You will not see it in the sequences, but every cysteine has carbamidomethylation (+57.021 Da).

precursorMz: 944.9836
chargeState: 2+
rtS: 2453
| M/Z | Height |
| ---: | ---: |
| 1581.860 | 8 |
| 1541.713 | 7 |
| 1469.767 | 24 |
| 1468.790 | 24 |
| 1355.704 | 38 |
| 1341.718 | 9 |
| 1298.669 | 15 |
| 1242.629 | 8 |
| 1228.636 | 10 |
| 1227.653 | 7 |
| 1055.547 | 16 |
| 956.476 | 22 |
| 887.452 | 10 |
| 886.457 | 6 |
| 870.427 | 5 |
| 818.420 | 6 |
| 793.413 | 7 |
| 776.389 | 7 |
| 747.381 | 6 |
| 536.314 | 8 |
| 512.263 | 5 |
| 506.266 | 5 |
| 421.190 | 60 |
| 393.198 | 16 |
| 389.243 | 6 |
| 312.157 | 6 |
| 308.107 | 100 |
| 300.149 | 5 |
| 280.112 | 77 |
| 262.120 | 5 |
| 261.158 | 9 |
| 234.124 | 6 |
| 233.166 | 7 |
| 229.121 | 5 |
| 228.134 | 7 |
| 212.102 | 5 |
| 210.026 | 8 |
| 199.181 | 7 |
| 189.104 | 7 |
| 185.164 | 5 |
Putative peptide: CFIIGGSVVYQEFLEK
Confidence: 50%
Competing matches: CFILGGSVVYQEFLEK (confidence 50%)
The sequence fits with Ile and with Leu.
Neutral mass: 1887.953 Da
Annotated peaks, assuming the first:
mz,ion
228.134,int IGG
280.112,a_2+
308.107,b_2+
389.243,y_3+
393.198,a_3+
421.190,b_3+
536.314,y_4+
776.389,y_6-NH3+
793.413,y_6+
956.476,y_7+
1055.547,y_8+
1298.669,y_11+
1355.704,y_12+
1468.790,y_13+
1581.860,y_14+

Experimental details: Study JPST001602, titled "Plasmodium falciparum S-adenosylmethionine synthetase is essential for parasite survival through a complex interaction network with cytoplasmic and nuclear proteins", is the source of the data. Recorded for this sample: organism: Plasmodium falciparum; strain: NF54; extract: streptavidin pull-down of biotinylated proteins; method: nanoLC-MS/MS Orbitrap Exploris 480 DDA positive mode. Digestion: trypsin. MS/MS fragmentation: HCD.